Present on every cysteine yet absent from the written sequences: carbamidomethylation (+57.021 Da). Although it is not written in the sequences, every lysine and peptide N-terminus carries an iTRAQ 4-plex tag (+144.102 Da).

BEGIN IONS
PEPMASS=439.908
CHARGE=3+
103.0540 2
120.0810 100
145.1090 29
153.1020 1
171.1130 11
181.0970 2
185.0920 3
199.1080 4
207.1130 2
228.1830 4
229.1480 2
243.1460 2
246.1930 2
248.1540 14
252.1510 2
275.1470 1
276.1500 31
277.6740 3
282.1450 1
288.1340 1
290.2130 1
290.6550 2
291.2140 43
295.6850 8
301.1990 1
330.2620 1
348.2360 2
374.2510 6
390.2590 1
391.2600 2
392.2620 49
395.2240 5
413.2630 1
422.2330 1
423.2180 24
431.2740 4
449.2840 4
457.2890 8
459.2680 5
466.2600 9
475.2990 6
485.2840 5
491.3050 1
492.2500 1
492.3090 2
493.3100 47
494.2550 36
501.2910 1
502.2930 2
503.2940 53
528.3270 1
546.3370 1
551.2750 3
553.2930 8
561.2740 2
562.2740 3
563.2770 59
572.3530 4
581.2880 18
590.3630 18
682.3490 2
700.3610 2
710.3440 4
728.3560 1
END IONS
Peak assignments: y1 +K at 291.21, y2 +T at 392.26, y3 +T at 493.31, y4 +P at 590.36, y4^2 at 295.69, b1 +M at 276.15, b2 +F at 423.22, b3 +A at 494.26, b4 +S at 581.29, b5 +F at 728.36, y2-18 at 374.25, y3-18 at 475.30, y4-18 at 572.35, b4-18 at 563.28, b5-18 at 710.34, a1 at 248.15, a2 at 395.22, a3 at 466.26, a4 at 553.29, a5 at 700.36, int. PT-28 at 171.11, int. PT-18 at 181.10, int. PT at 199.11, imm. F at 120.08, cleaved tag at 145.11
Candidates, best first: {"MFASFPTTK": "99%"}
Molecular formula: C56[13C]6H96N12[15N]2O15S; Intensity explained: 80%; Bonds covered: 8 of 8; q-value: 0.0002; Residues the ladder does not order: none

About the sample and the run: Organism(s): Mus musculus. The sample: material: sperm; itraq mix: Cmtm4 knockout and wild type. Proteolytic enzyme: trypsin. These spectra were measured on Q Exactive.